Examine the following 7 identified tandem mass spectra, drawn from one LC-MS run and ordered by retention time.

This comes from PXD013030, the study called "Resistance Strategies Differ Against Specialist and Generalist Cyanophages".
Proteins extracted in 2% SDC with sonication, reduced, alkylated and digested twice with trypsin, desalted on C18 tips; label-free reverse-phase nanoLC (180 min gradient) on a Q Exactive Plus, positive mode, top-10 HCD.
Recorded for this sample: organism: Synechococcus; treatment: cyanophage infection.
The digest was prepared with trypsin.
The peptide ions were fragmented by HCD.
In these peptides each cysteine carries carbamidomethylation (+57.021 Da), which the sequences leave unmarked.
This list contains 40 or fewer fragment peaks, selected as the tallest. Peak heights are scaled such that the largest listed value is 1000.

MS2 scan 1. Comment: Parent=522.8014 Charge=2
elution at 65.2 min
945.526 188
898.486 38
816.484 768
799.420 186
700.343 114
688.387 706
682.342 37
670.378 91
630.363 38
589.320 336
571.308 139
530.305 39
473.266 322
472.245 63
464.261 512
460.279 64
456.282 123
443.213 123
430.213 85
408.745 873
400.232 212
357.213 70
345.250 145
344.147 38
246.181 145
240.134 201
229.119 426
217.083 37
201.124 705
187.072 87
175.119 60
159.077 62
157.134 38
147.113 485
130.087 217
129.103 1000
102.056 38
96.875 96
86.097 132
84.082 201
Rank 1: VEKVEDVVK
Posterior probability: 0.99
Peak assignments: 129.103 y1-H2O, 408.745 y7++, 816.484 y7, 688.387 y6, 201.124 a2, 464.261 y8-H2O++, 147.113 y1, 229.119 b2, 589.320 y5, 473.266 y8++, 130.087 y1-NH3, 400.232 y7-NH3++, 84.082 imm(K-NH3), 945.526 y8, 799.420 b7, 246.181 y2, 345.250 y3, 571.308 y5-H2O, 456.282 b4, 443.213 internal VEDV, 670.378 y6-H2O, 357.213 b3, 460.279 y4, 102.056 imm(E), 898.486 b8, 344.147 internal VED, 682.342 b6-H2O

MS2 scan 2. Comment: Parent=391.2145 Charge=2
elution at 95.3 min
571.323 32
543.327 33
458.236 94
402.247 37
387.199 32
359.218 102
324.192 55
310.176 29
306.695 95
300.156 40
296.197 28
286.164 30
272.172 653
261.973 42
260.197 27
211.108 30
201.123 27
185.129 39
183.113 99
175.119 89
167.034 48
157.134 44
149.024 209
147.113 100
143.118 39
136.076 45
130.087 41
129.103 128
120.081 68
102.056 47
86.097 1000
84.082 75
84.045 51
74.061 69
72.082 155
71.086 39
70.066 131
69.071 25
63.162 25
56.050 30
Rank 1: [-17.0265]-QVIADPR
Posterior probability: 0.99
Peak assignments: 86.097 imm(L/I), 272.172 y2, 72.082 imm(V), 70.066 imm(P), 183.113 a2, 458.236 y4, 175.119 y1, 324.192 b3, 84.045 a1, 157.134 internal IA-CO, 300.156 internal IAD, 185.129 internal IA, 571.323 y5, 387.199 y3, 211.108 b2, 286.164 y5++, 296.197 a3

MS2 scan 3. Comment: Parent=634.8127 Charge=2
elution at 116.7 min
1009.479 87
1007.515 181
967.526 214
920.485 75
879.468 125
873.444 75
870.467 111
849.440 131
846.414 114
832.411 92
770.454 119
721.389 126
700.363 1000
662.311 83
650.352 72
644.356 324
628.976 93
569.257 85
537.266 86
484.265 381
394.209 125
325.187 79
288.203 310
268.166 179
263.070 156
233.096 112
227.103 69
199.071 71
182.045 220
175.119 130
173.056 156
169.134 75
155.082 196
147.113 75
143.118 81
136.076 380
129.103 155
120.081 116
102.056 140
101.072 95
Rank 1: GDEPGLPEADIR
Posterior probability: 0.99
Peak assignments: 700.363 y6, 484.265 y9++, 288.203 y2, 967.526 y9, 268.166 internal PGL, 173.056 b2, 102.056 imm(E), 175.119 y1, 870.467 y8, 569.257 b6
Probably mixed in: DM[+15.9949]SAQALNEFK (2+), giving 147.113 y1, 263.070 b2, 537.266 y4, 650.352 y5, 721.389 y6, 920.485 y8, 1007.515 y9

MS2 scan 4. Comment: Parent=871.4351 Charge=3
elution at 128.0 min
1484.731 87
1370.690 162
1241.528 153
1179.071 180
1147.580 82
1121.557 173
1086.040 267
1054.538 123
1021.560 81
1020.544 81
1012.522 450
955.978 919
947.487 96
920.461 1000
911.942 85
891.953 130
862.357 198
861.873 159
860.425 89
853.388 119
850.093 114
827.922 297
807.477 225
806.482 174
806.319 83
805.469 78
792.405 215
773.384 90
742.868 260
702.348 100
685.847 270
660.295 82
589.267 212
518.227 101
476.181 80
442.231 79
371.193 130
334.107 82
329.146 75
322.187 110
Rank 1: AALDAM[+15.9949]LAGQAVNPEQRPSVGCNVK
Posterior probability: 0.99
Peak assignments: 920.461 y17++, 955.978 y18++, 1012.522 y19++, 827.922 y15++, 685.847 y12++, 1086.040 y20++, 742.868 y13++, 792.405 y14++, 589.267 b6, 1179.071 y22++, 1121.557 y21++, 1370.690 y12, 891.953 y16++, 371.193 b4, 702.348 b7, 773.384 b8, 860.425 y8, 1484.731 y13, 911.942 y17-NH3++, 334.107 internal DAM[+15.9949], 442.231 b5

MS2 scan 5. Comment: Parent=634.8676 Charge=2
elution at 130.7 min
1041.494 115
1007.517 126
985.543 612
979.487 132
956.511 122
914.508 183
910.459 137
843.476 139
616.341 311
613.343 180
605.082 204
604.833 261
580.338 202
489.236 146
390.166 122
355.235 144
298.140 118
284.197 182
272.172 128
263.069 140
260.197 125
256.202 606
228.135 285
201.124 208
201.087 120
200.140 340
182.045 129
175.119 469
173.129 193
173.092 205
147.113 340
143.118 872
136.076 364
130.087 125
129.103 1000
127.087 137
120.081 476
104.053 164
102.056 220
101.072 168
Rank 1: KALAEYYAVLK
Posterior probability: 0.99
Peak assignments: 129.103 y1-H2O, 136.076 imm(Y), 147.113 y1, 200.140 b2, 102.056 imm(E), 260.197 y2, 130.087 y1-NH3, 956.511 y8

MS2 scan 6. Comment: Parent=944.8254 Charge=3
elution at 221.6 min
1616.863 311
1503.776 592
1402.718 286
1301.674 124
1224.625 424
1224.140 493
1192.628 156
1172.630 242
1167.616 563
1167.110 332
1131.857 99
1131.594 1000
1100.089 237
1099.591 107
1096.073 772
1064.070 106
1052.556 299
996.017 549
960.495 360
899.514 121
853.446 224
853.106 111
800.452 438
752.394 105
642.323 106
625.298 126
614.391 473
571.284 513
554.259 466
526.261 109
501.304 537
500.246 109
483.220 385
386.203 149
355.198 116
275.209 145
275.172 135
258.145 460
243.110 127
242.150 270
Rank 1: SGLQNAASIAGM[+15.9949]VLTTECIVADLPEKK
Posterior probability: 0.99
Peak assignments: 1131.594 y21++, 1096.073 y20++, 1503.776 y13, 1167.616 y22++ isotope, 996.017 y18++, 501.304 y4, 571.284 b6, 1224.140 y23++, 614.391 y5, 554.259 b6-NH3, 258.145 b3, 800.452 y7, 483.220 b5-NH3, 960.495 y17++, 1167.110 y22++, 1616.863 y14, 1052.556 y19++, 1402.718 y12, 242.150 y4-H2O++, 1172.630 y10, 1100.089 y21-CH4SO++ isotope, 386.203 b4, 275.209 y2, 243.110 internal QN, 625.298 b7-NH3, 1301.674 y11, 899.514 y8, 355.198 internal PEK, 500.246 b5, 1099.591 y21-CH4SO++, 642.323 b7, 1064.070 y20-CH4SO++, 752.394 y13++

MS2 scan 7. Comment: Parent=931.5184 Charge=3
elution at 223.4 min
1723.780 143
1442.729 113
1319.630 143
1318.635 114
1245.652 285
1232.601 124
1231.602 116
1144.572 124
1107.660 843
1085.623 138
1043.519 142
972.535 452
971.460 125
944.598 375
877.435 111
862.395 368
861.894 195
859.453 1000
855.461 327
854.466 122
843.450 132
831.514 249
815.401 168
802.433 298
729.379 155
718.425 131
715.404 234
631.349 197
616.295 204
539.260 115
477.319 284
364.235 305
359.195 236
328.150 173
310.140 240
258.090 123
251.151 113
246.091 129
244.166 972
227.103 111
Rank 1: LHLIPSGILYPETICLIGSGTVVDPK
Posterior probability: 0.99
Peak assignments: 859.453 y9, 244.166 y2, 1107.660 b10, 972.535 y10, 944.598 b9, 364.235 b3, 802.433 y8, 1245.652 y12, 477.319 b4, 831.514 b8, 310.140 internal PET-H2O, 359.195 y3, 715.404 y7, 631.349 internal PSGILY, 328.150 internal PET, 1085.623 y11, 843.450 y16++, 718.425 b7, 854.466 b15++, 251.151 b2, 227.103 internal PE